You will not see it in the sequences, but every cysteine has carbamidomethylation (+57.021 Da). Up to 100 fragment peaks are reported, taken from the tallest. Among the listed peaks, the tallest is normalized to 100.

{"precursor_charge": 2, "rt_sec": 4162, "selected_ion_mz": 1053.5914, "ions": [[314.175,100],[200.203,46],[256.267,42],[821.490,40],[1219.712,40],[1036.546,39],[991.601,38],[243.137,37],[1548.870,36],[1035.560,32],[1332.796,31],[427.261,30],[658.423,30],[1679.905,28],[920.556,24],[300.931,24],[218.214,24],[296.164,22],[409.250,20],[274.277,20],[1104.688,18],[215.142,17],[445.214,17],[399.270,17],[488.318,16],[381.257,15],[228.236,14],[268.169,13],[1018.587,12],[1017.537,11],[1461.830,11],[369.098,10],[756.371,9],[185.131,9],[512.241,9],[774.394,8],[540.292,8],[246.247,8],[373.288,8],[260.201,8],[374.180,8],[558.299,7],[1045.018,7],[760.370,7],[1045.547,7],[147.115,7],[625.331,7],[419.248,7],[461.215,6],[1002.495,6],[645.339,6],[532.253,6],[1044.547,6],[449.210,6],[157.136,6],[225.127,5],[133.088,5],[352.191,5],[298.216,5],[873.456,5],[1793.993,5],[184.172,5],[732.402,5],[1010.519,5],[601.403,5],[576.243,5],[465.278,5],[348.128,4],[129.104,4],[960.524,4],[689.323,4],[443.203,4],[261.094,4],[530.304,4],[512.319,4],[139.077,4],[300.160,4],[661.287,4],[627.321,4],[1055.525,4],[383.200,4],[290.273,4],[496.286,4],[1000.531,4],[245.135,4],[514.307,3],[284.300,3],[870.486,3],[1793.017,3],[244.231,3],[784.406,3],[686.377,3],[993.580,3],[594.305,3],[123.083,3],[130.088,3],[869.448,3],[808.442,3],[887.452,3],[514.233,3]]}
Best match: ELAIMSEIDLAVYGLDLLK (confidence 0.99)
Mods: none | Molecular formula: C96H160N20O30S | Cleavages seen: 17 of 18 | Protein: Probable manganese-dependent inorganic pyrophosphatase (ppaC, A0AAW9JYZ6) | Protein positions: 168-186 | Organism: Carnobacterium maltaromaticum | Neutral mass: 2105.168 Da
Peak assignments: y1+ = 147.115, y2+ = 260.201, y3+ = 373.288, y4+ = 488.318, y5+ = 601.403, y6+ = 658.423, y7+ = 821.490, y8+ = 920.556, y9+ = 991.601, y10+ = 1104.688, y11+ = 1219.712, y12+ = 1332.796, y13+ = 1461.830, y14+ = 1548.870, y15+ = 1679.905, y16+ = 1793.017, b2+ = 243.137, b3+ = 314.175, b4+ = 427.261, b5+ = 558.299, b6+ = 645.339, b7+ = 774.394, b9+ = 1002.495, y1-H2O+ = 129.104, y1-NH3+ = 130.088, b2-H2O+ = 225.127, b3-H2O+ = 296.164, b4-H2O+ = 409.250, b5-H2O+ = 540.292, b6-H2O+ = 627.321, b7-H2O+ = 756.371, b8-H2O+ = 869.448, a2+ = 215.142, internal LA-CO = 157.136, internal LA = 185.131, internal IM = 245.135, internal LAI = 298.216, internal DLA = 300.160, internal MSE = 348.128, internal YGLD = 449.210, internal IMSE = 461.215

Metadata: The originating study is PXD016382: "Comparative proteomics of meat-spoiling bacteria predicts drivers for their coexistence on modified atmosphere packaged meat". Sample conditions: material: bacterial cells; medium: meat simulation medium; time: exponential growth phase. Protein cleavage by trypsin. The peptide ions were fragmented by HCD; the mass spectrometer was Q Exactive HF-X.